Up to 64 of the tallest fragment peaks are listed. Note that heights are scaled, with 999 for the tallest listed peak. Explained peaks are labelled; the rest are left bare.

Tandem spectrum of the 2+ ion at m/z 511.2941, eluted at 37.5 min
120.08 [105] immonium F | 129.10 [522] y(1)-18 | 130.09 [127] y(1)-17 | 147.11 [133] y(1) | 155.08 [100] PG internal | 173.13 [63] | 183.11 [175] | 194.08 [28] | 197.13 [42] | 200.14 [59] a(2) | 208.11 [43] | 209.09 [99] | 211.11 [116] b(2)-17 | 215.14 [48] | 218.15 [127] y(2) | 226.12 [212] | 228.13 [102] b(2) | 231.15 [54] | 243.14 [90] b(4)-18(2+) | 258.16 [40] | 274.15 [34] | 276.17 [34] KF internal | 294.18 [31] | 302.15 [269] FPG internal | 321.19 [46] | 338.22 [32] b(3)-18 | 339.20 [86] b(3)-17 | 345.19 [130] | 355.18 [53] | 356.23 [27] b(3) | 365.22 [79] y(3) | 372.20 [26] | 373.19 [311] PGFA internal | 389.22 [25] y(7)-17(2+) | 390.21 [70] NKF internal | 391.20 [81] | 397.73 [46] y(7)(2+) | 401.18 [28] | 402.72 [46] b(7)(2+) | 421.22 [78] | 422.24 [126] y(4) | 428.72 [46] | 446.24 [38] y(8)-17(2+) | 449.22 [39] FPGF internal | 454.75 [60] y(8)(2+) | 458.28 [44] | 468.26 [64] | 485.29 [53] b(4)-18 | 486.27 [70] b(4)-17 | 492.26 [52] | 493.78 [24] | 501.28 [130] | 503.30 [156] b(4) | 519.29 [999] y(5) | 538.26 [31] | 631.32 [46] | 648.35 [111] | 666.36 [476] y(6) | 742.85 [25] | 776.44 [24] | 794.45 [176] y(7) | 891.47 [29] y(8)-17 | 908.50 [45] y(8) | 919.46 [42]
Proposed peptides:
1. LNKFPGFAK | 0.99
Modifications: none
Molecular formula: C50H76N12O11
Monoisotopic mass: 1020.5757 Da
Error: -2.0 ppm
Matched intensity: 71%
Cleavages seen: 8 of 8
Observed mass: 1020.574 Da

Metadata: Sample origin: Homo sapiens. Tandem mass spectra were obtained by HCD.